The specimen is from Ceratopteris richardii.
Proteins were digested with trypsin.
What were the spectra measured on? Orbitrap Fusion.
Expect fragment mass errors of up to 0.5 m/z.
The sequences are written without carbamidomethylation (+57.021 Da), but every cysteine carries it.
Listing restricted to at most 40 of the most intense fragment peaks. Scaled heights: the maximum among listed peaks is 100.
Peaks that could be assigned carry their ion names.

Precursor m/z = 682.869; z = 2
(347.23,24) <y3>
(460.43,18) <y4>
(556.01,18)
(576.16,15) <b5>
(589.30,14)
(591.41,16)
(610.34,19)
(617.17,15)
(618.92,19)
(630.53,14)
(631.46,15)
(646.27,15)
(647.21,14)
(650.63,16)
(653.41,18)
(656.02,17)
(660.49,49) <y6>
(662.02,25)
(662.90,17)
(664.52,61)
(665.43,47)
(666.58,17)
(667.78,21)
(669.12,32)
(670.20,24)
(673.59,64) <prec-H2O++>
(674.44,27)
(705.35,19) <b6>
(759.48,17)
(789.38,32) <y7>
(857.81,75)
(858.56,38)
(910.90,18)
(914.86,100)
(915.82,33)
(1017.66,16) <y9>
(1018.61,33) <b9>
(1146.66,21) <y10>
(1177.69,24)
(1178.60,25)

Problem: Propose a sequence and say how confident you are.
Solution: AFEDLESLLTVK 99%